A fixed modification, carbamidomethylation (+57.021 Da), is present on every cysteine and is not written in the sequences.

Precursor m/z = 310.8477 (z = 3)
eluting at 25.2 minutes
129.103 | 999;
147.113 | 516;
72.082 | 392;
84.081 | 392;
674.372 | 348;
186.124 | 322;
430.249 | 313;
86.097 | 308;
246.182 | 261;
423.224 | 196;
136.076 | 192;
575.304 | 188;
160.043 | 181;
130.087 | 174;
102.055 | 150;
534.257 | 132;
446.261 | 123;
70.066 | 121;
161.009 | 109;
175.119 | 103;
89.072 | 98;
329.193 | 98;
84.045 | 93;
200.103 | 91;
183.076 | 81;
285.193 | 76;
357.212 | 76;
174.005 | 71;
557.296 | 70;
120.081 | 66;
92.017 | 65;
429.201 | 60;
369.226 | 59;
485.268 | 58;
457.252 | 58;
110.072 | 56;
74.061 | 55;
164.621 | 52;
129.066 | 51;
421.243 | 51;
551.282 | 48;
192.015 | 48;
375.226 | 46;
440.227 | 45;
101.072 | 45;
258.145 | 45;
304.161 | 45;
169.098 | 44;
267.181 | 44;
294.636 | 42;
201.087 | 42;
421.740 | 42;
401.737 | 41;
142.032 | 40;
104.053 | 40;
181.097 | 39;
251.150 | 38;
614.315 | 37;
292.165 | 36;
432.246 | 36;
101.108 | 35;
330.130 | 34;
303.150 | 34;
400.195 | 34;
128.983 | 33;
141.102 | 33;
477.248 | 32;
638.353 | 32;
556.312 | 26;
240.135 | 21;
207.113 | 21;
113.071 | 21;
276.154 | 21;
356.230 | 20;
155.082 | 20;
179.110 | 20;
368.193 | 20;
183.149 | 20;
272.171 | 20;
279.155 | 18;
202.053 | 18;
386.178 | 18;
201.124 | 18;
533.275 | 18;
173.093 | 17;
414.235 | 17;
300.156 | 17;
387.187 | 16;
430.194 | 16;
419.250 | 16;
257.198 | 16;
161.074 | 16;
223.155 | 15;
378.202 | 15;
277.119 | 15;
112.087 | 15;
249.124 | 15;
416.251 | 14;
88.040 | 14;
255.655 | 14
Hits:
  AGKVEAEVK (confident, 99%)
Modified residues: none | Elemental formula: C40H71N11O14 | Monoisotopic mass: 929.5182 Da | Precursor error: +3.3 ppm | Matched intensity: 57% | Cleavages seen: 8 of 8 | Stretches of unproven order: none
Explained peaks: 147.113 = y1 +K; 74.061 = y1++; 246.182 = y2 +V; 375.226 = y3 +E; 446.261 = y4 +A; 575.304 = y5 +E; 674.372 = y6 +V; 401.737 = y7++ +K; 430.249 = y8++ +G; 129.066 = b2 +AG; 356.230 = b4 +KV; 485.268 = b5 +E; 556.312 = b6 +A; 129.103 = y1-H2O; 130.087 = y1-NH3; 357.212 = y3-H2O; 179.110 = y3-H2O++; 557.296 = y5-H2O; 421.243 = y8-H2O++; 421.740 = y8-NH3++; 240.135 = b3-NH3; 120.081 = b3-H2O++; 101.072 = a2; 285.193 = internal GKV; 300.156 = internal VEA; 330.130 = internal EAE; 414.235 = internal GKVE; 429.201 = internal VEAE; 72.082 = imm V; 84.045 = imm E-H2O; 84.081 = imm K-NH3; 101.108 = imm K; 102.055 = imm E

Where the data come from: In terms of species, the sample is from Homo sapiens. Conditions of this sample: material: glioblastoma cell line cells. MS/MS fragmentation: HCD.